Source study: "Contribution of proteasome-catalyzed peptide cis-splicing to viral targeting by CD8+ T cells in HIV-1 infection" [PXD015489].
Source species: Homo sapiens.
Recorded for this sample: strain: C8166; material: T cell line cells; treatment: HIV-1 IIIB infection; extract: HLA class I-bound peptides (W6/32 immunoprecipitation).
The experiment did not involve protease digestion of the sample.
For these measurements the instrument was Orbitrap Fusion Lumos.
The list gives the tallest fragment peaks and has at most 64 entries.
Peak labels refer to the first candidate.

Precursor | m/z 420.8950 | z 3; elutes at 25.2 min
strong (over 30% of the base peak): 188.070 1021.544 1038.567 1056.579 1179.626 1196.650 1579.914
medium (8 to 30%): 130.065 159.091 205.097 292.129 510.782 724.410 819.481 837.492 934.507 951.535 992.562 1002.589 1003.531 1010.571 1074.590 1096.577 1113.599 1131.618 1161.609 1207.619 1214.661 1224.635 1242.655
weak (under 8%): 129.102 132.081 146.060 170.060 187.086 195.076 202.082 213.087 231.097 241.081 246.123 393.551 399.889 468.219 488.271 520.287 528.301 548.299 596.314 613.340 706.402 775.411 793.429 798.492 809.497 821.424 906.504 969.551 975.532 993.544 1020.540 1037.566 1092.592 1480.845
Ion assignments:
* 205.097 = y1 +W
* 292.129 = y2 +S
* 1002.589 = y8
* 1131.618 = y9 +E
* 969.551 = b8
* 1056.579 = b9 +S
* 187.086 = y1-18
* 1113.599 = y9-18
* 241.081 = b2-18
* 468.219 = b4-18
* 596.314 = b5-18
* 724.410 = b6-18
* 837.492 = b7-18
* 951.535 = b8-18
* 1038.567 = b9-18
* 520.287 = b9-17(2+)
* 231.097 = a2
* 159.091 = immonium W
Proposed peptide: EEARKKINSW
Confidence in the match: probable, 90%
Formula: C55H89N17O17
Calculated mass: 1259.6622 Da
Precursor mass error: +0.7 ppm
Explained intensity: 34%
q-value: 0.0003
Measured neutral mass: 1259.663 Da